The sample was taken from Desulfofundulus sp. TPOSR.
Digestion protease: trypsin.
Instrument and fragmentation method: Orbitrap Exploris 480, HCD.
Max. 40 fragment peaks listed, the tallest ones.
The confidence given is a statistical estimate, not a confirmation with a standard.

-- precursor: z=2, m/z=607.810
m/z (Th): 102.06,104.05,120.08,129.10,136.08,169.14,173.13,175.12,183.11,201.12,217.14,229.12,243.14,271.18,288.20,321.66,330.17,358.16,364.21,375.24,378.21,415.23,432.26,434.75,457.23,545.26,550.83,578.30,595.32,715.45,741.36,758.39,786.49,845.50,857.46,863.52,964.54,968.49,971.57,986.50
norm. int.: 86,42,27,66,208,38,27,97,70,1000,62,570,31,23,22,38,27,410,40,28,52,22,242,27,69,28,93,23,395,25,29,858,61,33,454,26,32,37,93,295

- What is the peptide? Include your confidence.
  DLEVYYGSIR, 0.99

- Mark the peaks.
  {"102.06": "E immonium", "136.08": "Y immonium", "175.12": "y1", "201.12": "a2", "229.12": "b2", "243.14": "internal-LE", "271.18": "y2-NH3", "288.20": "y2", "330.17": "a3", "358.16": "b3", "375.24": "y3", "415.23": "y4-NH3", "432.26": "y4", "457.23": "b4", "578.30": "y5-NH3", "595.32": "y5", "741.36": "y6-NH3", "758.39": "y6", "857.46": "y7", "968.49": "y8-H2O", "986.50": "y8"}

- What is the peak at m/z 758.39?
  m/z 758.39 is labelled y6, which refers to the last 6 residues (YYGSIR), charge 1+.

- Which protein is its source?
  Amino acid/amide ABC transporter ATP-binding protein 2, HAAT family (SAMN02745219_00933, A0A1M6DIN8, Desulfofundulus thermosubterraneus), residues 7 to 16.

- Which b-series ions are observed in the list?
  b2, b3 and b4.

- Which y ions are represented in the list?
  y1, y2, y3, y4, y5, y6, y7 and y8.